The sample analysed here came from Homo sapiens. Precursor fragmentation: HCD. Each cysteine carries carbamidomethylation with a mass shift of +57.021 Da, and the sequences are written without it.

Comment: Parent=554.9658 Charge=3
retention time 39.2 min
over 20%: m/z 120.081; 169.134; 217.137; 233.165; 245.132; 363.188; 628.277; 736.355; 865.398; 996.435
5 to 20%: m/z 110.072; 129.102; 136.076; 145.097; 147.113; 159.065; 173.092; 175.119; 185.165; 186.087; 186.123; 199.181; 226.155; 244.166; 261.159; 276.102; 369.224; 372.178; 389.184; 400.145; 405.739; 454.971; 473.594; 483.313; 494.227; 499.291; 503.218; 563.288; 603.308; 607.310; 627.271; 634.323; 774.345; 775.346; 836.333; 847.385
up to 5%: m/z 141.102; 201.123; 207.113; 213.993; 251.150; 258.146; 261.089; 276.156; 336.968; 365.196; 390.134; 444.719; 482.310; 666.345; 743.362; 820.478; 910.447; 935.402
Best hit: (carb)-KLIRLMEEIMSEK
Assignment confidence: 0.90
Modifications: carbamylation on the N-terminus
Precursor error: -5.3 ppm
Share of listed intensity explained: 33%
Cleavages seen: 8 of 12
Residues whose order the peaks leave open: K1-L5
Interpreted peaks:
147.113 → y1
276.156 → y2
363.188 → y3
494.227 → y4
607.310 → y5
736.355 → y6
865.398 → y7
996.435 → y8
129.102 → y1-H2O
258.146 → y2-H2O
173.092 → y3-H2O^2
847.385 → y7-H2O
372.178 → int. EEI
390.134 → int. MEE
503.218 → int. LMEE